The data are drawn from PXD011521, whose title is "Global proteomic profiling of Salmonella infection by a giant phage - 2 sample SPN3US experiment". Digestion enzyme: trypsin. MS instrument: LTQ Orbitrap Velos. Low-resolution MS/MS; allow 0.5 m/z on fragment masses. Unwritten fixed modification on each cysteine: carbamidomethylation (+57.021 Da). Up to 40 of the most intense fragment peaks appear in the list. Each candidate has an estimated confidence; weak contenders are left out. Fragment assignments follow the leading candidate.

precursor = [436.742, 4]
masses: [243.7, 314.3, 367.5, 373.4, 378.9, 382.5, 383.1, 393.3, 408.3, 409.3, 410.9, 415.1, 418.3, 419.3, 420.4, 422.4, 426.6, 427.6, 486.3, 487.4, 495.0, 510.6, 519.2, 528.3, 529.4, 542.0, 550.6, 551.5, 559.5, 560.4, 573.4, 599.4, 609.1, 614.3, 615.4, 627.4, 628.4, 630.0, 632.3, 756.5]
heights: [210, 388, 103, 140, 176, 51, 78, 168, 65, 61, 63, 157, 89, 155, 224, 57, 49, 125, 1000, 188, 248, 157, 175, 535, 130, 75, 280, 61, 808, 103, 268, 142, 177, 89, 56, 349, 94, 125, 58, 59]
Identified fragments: y4²⁺ (243.7) | b6²⁺ (314.3) | b7²⁺ (378.9) | b4 (415.1) | y4 (486.3) | y4 13C (487.4) | y8²⁺ (495.0) | b5 (528.3) | b5 13C (529.4) | y9²⁺ (559.5) | b10²⁺ (573.4) | y5 (599.4) | y10²⁺ (609.1) | b6 (627.4) | b6 13C (628.4) | b11²⁺ (630.0)
Suggested sequence: TIAELVEQFNLPIEK - 90%
Modifications: none | Monoisotopic mass: 1742.9455 Da | Cleavages seen: 6 of 14 | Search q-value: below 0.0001